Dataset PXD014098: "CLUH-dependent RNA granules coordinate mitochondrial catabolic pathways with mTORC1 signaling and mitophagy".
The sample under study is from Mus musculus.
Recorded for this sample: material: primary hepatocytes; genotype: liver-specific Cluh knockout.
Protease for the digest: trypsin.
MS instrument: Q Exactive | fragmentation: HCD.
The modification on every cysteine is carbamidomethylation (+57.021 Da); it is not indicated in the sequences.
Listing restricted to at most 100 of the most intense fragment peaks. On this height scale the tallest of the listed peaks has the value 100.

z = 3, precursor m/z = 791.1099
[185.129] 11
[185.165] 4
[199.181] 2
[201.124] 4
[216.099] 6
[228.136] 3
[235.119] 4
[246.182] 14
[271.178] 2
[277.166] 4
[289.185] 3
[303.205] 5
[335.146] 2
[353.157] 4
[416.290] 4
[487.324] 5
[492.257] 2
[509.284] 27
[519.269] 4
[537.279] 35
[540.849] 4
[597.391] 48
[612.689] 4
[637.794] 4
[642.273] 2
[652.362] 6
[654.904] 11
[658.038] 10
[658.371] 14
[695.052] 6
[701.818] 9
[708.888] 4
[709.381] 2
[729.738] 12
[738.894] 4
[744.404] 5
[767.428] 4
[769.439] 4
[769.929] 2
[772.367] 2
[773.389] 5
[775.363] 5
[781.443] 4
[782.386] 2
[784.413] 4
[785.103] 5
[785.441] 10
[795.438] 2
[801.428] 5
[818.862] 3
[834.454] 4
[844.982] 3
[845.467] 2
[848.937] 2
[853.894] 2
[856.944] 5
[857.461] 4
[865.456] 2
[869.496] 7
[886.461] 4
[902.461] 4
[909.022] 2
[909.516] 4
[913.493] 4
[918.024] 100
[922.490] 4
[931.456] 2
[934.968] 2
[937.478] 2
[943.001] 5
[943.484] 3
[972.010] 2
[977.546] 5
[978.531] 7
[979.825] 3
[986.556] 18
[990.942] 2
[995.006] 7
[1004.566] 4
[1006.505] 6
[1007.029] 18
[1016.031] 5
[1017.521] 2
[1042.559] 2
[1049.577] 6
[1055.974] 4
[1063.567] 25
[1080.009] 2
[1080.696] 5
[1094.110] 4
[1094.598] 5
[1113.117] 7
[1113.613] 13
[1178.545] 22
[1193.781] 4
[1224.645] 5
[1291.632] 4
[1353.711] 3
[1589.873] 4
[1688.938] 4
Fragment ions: y(17)^2 = 918.024; y(11)^2 = 597.391; b(5) = 537.279; a(5) = 509.284; b(20)^2 = 1063.567; b(11) = 1178.545; y(18)^2 = 986.556; b(19)^2 = 1007.029; y(2) = 246.182; b(21)^2+i = 1113.613; y(20)^3 = 729.738; b(2) = 185.129; y(12)^2 = 654.904; precursor-NH3^3 = 785.441; y(16)^2 = 869.496; b(21)^2 = 1113.117; b(18)^2 = 978.531; int. SQ = 216.099; precursor-H2O^3 = 785.103; b(17)^2 = 943.001; y(18)-H2O^2 = 977.546; y(5) = 487.324; y(10) = 1080.696; int. HP = 235.119; y(17)-NH3^2 = 909.516; b(16)^2 = 886.461; y(11) = 1193.781; y(20)^2 = 1094.110; b(5)-H2O = 519.269; b(12) = 1291.632; y(10)^2 = 540.849; y(21)^3 = 767.428; y(4) = 416.290; int. SQH = 353.157; y(14)^2 = 769.439; b(8) = 834.454; int. LS = 201.124; b(9)-NH3 = 931.456; int. SQH-H2O = 335.146; int. PTVNDD = 642.273; y(17)-H2O^2 = 909.022
Peptide: ALSQHPTVNDDLPNRIIAGLVK
Est. probability: 99%
Mods: none; Chemical formula: C104H175N31O32; Calculated mass: 2370.3019 Da; Mass error: +2.5 ppm; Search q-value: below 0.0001; Protein match: Flavin-containing monooxygenase 5 (Fmo5, P97872); Location: 278-299; Species: Mus musculus; Measured neutral mass: 2370.308 Da; Residues the ladder does not order: S3-Q4, T7-V8, N9-D10, P13-I16